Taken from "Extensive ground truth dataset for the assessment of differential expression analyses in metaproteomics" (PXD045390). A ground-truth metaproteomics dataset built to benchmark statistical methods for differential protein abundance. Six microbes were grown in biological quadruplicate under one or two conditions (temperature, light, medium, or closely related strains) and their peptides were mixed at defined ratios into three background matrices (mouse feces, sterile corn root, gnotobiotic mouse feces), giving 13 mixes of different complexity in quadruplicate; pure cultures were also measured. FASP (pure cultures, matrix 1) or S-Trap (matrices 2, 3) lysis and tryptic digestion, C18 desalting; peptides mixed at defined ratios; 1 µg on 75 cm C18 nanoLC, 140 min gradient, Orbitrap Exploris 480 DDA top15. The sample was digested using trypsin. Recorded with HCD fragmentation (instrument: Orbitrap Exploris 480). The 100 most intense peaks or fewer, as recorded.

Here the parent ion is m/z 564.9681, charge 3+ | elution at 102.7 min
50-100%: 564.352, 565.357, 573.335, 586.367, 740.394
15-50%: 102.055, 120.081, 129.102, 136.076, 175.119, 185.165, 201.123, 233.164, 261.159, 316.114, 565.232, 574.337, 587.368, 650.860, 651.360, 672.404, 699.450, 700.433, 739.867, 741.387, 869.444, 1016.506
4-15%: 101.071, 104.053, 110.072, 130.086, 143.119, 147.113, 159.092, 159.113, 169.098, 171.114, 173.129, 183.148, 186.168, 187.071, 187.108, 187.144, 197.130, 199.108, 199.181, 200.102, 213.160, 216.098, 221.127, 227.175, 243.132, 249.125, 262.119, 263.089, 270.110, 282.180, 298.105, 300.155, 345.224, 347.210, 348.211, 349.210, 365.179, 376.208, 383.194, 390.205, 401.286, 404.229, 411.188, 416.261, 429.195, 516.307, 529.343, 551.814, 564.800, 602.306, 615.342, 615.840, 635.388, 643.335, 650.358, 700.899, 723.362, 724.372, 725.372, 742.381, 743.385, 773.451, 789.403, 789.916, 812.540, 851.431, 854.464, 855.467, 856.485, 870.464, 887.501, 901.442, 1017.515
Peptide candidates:
* VSISQAGYNTVGDLLR	99%
Modified residues: none; Molecular formula: C73H121N21O25; Monoisotopic mass: 1691.8842 Da; Error: -1.0 ppm; Matched intensity: 17%; Measured neutral mass: 1691.882 Da
Assignments: 101.071 [imm. Q], 136.076 [imm. Y], 159.113 [a2], 169.098 [b2-H2O], 175.119 [y1], 187.108 [b2], 282.180 [b3-H2O], 401.286 [y3], 573.335 [y5], 574.337 [y5 iso1], 615.342 [a7], 643.335 [b7], 672.404 [y6], 773.451 [y7], 870.464 [y8-NH3], 887.501 [y8]
Likely interfering peptide: IFEPFFTTK (2+), giving 147.113 [y1], 261.159 [b2], 349.210 [y3], 390.205 [b3], 740.394 [y6], 869.444 [y7], 1016.506 [y8]